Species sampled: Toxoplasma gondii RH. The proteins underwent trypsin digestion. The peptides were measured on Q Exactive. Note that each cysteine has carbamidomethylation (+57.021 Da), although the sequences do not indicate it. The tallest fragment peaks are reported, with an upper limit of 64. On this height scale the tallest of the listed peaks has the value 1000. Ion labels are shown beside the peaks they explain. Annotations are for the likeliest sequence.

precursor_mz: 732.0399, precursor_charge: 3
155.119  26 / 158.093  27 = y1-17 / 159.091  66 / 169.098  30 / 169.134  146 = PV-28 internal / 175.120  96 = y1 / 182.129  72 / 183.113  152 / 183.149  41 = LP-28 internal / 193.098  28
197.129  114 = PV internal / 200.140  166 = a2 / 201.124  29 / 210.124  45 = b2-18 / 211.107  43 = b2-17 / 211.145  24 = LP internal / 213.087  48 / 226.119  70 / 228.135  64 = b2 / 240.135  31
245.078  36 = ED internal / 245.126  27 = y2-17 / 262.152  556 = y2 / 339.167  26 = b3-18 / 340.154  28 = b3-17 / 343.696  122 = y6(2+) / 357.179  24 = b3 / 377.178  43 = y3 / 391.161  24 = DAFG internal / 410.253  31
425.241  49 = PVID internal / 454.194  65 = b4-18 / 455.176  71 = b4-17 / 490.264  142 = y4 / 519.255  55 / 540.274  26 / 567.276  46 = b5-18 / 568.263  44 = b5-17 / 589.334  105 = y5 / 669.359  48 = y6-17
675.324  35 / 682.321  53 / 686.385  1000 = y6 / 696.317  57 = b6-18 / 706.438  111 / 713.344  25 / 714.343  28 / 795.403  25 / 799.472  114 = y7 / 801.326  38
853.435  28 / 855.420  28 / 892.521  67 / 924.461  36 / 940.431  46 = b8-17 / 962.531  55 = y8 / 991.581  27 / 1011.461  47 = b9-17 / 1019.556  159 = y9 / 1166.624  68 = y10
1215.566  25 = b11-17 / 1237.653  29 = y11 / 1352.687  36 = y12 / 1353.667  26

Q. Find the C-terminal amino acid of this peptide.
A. The residue is arginine (R).

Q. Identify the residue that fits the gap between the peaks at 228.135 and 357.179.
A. The difference is 129.044, which corresponds to glutamate (E), residue mass 129.043.

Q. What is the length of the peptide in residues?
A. Residues: 19.

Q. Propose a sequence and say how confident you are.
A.
  QVEDLEKDAFGYLPVIDSR	99%

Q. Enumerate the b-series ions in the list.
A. b2 and b3.

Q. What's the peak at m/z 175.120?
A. m/z 175.120 is due to y1, that is, the last residue (R), charge 1+.

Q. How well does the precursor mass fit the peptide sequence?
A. Calculation gives m/z 732.0391, hence an error of +1.1 ppm.